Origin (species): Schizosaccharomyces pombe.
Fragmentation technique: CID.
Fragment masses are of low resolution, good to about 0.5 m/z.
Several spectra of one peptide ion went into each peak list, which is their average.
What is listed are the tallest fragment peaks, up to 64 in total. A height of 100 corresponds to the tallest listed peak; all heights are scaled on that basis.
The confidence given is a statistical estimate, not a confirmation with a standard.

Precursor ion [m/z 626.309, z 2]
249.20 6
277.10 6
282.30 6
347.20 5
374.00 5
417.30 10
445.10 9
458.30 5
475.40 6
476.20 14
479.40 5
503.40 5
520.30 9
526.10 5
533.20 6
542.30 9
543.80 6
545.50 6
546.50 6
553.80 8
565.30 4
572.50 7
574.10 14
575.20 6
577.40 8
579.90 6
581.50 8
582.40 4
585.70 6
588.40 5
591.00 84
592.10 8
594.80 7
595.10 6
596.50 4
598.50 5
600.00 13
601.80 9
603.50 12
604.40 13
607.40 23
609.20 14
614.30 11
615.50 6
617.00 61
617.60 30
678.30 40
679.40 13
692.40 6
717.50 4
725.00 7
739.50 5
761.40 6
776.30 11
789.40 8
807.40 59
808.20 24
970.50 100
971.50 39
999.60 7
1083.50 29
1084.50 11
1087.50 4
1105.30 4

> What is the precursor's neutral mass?
The neutral mass is 1250.603 Da, from (m/z − 1.00728) × 2.

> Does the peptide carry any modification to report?
No, there is none to report.

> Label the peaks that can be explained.
347.20 is y3, 476.20 is y4, 678.30 is y6, 807.40 is y7, 970.50 is y8, 1083.50 is y9, 542.30 is y9²⁺, 282.30 is b3, 445.10 is b4, 574.10 is b5, 776.30 is b7, 1105.30 is b10, 458.30 is y4-H2O, 789.40 is y7-H2O, 1087.50 is b10-H2O, 417.30 is a4, 591.00 is y10²⁺ or y5, 617.00 is prec-H2O²⁺, 575.20 is b5 M+1, 679.40 is y6 M+1, 971.50 is y8 M+1, 1084.50 is y9 M+1

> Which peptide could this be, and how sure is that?
* APIYESDETVK (confident, 99%)

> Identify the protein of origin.
Vacuolar protein sorting-associated protein 26 (vps26, Q10243), residues 36 to 46.

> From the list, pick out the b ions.
b3, b4, b5, b7 and b10.

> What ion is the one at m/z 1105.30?
The signal at m/z 1105.30 is annotated b10: the first 10 residues (APIYESDETV), charge 1+.